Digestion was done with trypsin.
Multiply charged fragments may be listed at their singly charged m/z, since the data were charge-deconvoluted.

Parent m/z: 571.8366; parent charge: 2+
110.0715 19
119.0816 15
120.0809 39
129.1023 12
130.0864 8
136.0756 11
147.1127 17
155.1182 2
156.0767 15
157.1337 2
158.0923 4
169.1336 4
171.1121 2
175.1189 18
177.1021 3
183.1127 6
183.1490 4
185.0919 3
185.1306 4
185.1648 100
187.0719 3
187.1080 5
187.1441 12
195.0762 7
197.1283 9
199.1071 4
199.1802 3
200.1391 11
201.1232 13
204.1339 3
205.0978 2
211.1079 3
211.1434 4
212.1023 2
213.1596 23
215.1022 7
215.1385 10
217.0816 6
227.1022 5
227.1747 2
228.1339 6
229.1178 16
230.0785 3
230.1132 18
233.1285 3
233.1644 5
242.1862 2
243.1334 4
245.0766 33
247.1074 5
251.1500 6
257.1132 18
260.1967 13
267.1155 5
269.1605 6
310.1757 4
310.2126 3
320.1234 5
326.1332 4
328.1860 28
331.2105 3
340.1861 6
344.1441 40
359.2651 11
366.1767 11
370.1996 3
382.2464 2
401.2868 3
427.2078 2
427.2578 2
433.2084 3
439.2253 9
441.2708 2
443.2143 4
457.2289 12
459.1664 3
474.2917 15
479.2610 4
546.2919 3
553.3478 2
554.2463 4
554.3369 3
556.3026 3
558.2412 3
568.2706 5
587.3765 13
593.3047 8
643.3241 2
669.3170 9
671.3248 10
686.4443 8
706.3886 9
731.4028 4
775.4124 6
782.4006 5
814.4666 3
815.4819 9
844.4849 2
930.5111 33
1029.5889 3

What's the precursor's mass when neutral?
It is 1141.659 Da, since (m/z − 1.00728) × 2 gives that value.

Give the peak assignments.
147.1127 -> y1 | 260.1967 -> y2 | 359.2651 -> y3 | 474.2917 -> y4 | 587.3765 -> y5 | 686.4443 -> y6 | 815.4819 -> y7 | 930.5111 -> y8 | 1029.5889 -> y9 | 213.1596 -> b2 | 328.1860 -> b3 | 457.2289 -> b4 | 556.3026 -> b5 | 129.1023 -> y1-H2O | 130.0864 -> y1-NH3 | 242.1862 -> y2-H2O | 310.1757 -> b3-H2O | 185.1648 -> a2 | 326.1332 -> int(VDE-H2O) | 344.1441 -> int(VDE) | 427.2578 -> int(VLDV) | 441.2708 -> int(LDVL) | 443.2143 -> int(VDEV)

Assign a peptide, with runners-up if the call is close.
LVDEVLDVLK
Chance of being right: 99%
Other contenders: none

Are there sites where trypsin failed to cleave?
The peptide contains none.